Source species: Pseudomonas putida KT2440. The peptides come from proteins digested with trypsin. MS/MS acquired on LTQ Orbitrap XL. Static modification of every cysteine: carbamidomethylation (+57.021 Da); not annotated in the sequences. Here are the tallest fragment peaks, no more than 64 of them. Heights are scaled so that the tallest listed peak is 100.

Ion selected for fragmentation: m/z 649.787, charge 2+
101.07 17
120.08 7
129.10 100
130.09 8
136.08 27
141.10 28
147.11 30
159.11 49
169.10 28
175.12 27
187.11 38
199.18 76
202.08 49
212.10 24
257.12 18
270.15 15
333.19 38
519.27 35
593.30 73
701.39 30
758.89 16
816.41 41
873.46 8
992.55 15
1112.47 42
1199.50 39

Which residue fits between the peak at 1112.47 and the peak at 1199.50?
Peak-to-peak difference 87.03; matches serine (S), residue mass 87.03.

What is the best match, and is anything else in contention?
- VSDEDYAWWK (confidence 0.99)

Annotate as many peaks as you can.
129.10 → y1-H2O
130.09 → y1-NH3
136.08 → imm(Y)
147.11 → y1
159.11 → a2
169.10 → b2-H2O
187.11 → b2
333.19 → y2
519.27 → y3
1112.47 → y8
1199.50 → y9